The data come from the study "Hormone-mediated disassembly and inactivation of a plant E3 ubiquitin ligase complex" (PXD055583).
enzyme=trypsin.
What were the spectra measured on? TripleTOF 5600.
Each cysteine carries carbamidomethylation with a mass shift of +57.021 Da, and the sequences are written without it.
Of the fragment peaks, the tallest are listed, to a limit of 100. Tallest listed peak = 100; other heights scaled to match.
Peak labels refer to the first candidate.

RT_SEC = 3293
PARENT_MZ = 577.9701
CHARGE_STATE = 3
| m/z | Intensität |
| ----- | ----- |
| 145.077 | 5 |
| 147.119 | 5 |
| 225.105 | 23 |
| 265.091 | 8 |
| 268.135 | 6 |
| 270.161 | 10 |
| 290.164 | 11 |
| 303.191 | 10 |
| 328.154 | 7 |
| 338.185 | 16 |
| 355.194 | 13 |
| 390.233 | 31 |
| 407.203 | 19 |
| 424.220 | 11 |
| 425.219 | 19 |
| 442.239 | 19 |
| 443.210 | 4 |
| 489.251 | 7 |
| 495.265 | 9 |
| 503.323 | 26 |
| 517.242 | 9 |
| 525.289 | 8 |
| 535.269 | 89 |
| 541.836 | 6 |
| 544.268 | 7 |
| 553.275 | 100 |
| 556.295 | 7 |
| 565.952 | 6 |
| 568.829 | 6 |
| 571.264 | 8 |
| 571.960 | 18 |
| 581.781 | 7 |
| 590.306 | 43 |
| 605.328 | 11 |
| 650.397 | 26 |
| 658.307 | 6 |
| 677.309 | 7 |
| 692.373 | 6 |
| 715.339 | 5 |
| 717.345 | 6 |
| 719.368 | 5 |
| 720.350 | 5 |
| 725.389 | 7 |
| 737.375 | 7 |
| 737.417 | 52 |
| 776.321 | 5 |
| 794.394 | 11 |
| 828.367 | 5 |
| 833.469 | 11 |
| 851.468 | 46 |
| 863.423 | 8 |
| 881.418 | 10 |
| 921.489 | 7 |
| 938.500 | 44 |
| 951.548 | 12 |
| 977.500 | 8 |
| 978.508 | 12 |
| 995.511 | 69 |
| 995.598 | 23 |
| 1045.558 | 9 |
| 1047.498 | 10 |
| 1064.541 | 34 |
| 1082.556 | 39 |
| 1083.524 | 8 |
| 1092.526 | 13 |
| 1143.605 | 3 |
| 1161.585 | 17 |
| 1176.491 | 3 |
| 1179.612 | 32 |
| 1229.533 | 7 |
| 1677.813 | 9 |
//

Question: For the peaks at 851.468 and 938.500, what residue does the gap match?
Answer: The gap is 87.032, which matches serine (S), residue mass 87.032.

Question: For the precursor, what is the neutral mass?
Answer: 1730.888 Da, which is the difference m/z − 1.00728 multiplied by 3.

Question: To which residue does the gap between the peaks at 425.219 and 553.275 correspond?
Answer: For a gap of 128.056, the match is glutamine (Q), with residue mass 128.059.

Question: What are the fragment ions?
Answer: 390.233 (y4) | 503.323 (y5 +L) | 650.397 (y6 +F) | 737.417 (y7 +S) | 851.468 (y8 +N) | 938.500 (y9 +S) | 995.511 (y10 +G) | 1082.556 (y11 +S) | 1179.612 (y12 +P) | 590.306 (y12++) | 338.185 (b3 +HSL) | 425.219 (b4 +S) | 553.275 (b5 +Q) | 737.375 (b7 +PS) | 794.394 (b8 +G) | 881.418 (b9 +S) | 1229.533 (b12 +NSF) | 715.339 (b14++ +LS) | 833.469 (y8-H2O) | 921.489 (y9-NH3) | 977.500 (y10-H2O) | 978.508 (y10-NH3) | 489.251 (y10-H2O++) | 1064.541 (y11-H2O) | 1161.585 (y12-H2O) | 581.781 (y12-NH3++) | 407.203 (b4-H2O) | 535.269 (b5-H2O) | 268.135 (b5-H2O++) | 720.350 (b7-NH3) | 863.423 (b9-H2O) | 571.960 (prec-H2O+++)

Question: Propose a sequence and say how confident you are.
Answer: HSLSQPSGSNSFLSGVK [very high, 99%]